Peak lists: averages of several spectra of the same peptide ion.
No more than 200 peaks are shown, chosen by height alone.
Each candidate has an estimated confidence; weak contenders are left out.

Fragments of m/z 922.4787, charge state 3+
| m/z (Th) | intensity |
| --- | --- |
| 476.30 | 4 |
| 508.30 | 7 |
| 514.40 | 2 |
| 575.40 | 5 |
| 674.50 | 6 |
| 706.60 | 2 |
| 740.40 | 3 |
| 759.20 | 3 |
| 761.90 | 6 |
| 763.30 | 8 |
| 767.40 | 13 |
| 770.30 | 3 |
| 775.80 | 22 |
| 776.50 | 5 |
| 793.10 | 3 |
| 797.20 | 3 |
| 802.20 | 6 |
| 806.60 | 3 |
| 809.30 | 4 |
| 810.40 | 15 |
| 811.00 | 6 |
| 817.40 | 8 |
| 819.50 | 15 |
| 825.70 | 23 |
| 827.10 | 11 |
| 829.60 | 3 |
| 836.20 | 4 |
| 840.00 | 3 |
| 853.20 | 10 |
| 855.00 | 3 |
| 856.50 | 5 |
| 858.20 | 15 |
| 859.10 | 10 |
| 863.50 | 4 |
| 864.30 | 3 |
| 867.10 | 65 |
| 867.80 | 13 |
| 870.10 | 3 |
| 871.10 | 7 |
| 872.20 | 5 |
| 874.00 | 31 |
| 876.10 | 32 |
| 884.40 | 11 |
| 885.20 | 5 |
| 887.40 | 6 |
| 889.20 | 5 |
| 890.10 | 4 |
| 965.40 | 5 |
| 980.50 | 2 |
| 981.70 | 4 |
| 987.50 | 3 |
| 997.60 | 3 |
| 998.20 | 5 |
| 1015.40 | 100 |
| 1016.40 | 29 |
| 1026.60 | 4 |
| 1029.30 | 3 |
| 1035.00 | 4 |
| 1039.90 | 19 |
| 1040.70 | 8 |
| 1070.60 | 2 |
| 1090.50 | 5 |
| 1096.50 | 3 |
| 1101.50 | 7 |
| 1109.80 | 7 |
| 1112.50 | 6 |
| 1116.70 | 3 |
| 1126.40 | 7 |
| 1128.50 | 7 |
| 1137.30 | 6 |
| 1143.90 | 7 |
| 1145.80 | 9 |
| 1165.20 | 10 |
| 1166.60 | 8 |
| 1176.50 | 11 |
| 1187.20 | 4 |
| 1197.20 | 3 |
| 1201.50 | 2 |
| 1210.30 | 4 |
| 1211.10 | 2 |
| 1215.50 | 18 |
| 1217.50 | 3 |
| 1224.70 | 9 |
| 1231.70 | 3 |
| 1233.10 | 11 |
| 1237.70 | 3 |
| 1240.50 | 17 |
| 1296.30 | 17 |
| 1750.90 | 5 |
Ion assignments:
* 476.30 = y4
* 575.40 = y5
* 1015.40 = y9
* 1128.50 = y10
* 1215.50 = y11
* 763.30 = y14(2+)
* 884.40 = y16(2+)
* 1090.50 = y20(2+)
* 1176.50 = y22(2+)
* 1233.10 = y23(2+)
* 1112.50 = b10
* 1240.50 = b11
* 775.80 = b14(2+)
* 819.50 = b15(2+)
* 1750.90 = b16
* 876.10 = b16(2+)
* 1145.80 = b21(2+)
* 1296.30 = b24(2+)
* 810.40 = b15-18(2+)
* 867.10 = b16-18(2+)
* 767.40 = b14-17(2+) or b14-18(2+)
* 1016.40 = y9+i
Hits:
#1 NWLTANNLANKPNVSLPEDVVEATR - 0.99
Mods: none
Theoretical neutral mass: 2764.4144 Da
Explained intensity: 52%

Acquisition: Sample: Schizosaccharomyces pombe. The method of fragmentation was CID. Expect fragment mass errors of up to 0.5 m/z.